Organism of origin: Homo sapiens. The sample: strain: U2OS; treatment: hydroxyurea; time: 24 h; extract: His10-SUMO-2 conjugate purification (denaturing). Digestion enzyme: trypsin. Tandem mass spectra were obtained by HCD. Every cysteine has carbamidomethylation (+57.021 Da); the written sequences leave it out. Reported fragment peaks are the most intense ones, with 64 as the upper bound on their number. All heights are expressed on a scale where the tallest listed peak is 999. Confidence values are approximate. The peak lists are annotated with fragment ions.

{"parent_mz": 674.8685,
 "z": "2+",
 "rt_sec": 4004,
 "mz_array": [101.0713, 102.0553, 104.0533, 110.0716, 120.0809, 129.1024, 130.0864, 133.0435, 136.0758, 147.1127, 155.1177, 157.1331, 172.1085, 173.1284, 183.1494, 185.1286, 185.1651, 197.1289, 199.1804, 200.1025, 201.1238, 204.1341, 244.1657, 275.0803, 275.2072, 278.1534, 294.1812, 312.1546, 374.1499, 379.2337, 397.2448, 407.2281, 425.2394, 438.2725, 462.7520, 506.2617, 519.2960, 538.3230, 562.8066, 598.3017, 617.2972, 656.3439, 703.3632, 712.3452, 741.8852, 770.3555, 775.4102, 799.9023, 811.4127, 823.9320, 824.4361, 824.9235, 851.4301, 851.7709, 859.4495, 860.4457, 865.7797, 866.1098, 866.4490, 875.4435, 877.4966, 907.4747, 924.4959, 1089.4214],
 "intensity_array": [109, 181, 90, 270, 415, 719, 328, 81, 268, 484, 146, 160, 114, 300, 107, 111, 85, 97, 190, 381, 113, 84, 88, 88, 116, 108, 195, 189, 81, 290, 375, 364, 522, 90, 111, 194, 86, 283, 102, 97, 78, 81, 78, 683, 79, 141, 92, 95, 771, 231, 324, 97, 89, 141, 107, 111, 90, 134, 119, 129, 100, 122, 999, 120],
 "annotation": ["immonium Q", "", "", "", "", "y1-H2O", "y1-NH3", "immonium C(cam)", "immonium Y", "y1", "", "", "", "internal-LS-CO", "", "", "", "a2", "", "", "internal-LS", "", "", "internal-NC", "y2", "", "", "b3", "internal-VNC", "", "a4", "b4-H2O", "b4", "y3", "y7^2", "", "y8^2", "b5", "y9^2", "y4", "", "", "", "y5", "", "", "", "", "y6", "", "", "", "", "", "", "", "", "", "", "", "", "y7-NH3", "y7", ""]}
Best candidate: (-17.03)-QLSILVNCYKK
Posterior probability: 99%
Other candidates: none
Mods: cyclisation to pyroglutamate on the N-terminus
Formula: C61H101N15O17S
Monoisotopic mass: 1347.7221 Da
Error: +0.3 ppm
Intensity explained: 57%
Cleavages seen: 9 of 10
From protein: E3 ubiquitin-protein ligase MSL2 (MSL2, Q9HCI7)
Organism: Homo sapiens
Observed mass: 1347.722 Da